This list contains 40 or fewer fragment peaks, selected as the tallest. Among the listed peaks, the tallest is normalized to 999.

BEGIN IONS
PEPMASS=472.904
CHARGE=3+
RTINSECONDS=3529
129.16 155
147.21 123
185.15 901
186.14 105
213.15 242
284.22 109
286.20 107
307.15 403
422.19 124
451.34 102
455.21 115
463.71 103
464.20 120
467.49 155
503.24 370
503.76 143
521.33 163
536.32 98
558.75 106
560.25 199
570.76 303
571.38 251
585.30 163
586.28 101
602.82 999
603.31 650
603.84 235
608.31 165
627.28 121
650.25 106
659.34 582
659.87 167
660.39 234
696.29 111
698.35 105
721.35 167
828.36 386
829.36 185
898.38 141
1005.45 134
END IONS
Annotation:
mz,ion
129.16,y1-H2O+
147.21,y1+
185.15,a2+
213.15,b2+
284.22,b3+
307.15,y2+
422.19,y3+
503.24,y8++
521.33,y4+ or a5+
602.82,y10++
608.31,y5+
627.28,b11-NH3++ or b11-H2O++
659.34,y11++
696.29,b6+
721.35,y6+
1005.45,y8+
What it could be:
1. VIAQHM(ox)LSVDC(cam)K, firm, 99%
Mods: oxidation on M6 and carbamidomethylation on C11 | Molecular formula: C59H101N17O19S2 | Calculated monoisotopic mass: 1415.6901 Da | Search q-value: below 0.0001 | Observed mass: 1415.690 Da | Order not fixed by the main ion series: H5-M6, S8-V9

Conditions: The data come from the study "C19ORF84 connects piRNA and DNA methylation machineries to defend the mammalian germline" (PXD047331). Organism of origin: Mus musculus. The enzyme used for digestion was trypsin. Instrument = Orbitrap Fusion Lumos; fragmentation = HCD. Fragment masses are of low resolution, good to about 0.5 m/z.